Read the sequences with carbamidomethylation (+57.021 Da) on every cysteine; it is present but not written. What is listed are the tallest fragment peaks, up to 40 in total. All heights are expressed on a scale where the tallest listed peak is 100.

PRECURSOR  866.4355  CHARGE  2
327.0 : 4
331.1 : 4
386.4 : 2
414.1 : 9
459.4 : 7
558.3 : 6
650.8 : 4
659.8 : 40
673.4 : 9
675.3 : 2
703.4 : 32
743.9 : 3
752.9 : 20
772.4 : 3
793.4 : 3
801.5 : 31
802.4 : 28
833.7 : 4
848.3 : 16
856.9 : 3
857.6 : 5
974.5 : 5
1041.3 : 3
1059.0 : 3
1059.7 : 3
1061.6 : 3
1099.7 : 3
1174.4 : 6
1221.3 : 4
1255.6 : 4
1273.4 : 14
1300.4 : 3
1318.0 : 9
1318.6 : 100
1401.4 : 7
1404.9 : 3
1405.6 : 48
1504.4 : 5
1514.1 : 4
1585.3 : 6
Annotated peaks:
- y3 +LAK, 331.1
- y4 +Q, 459.4
- y5 +V, 558.3
- y6 +D, 673.4
- y7 +V, 772.4
- y9 +DS, 974.5
- y10 +S, 1061.6
- y12 +PC, 1318.6
- y12^2+, 659.8
- y13 +S, 1405.6
- y13^2+, 703.4
- y14^2+ +V, 752.9
- b4, 327.0
- b5 +S, 414.1
- b12, 1174.4
- b13 +V, 1273.4
- b14 +Q, 1401.4
- y12-18, 1300.4
- y12-18^2+, 650.8
- y14-18^2+, 743.9
- b11-18, 1041.3
- b13-18, 1255.6
ID: GAVVSPCSDSVDVQLAK
P(correct): 99%
Also possible: none in contention
Chemical formula: C72H122N20O27S
Calculated mass: 1730.8509 Da
Precursor mass error: +3.2 ppm
Cleavages seen: 10 of 16
Protein: Methylenetetrahydrofolate reductase (yitJ, A0A1F2PCV5)
Order not fixed by the main ion series: G1-V3, P6-C7, D9-S10, L15-K17

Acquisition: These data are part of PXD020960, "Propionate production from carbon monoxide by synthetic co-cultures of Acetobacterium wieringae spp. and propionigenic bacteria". Species in the dataset: Acetobacterium wieringae and Anaerotignum neopropionicum DSM 3847. The protease used was trypsin. For these measurements the instrument was LTQ Orbitrap and fragmentation was done by CID. The fragment scans are low resolution (about ±0.5 m/z).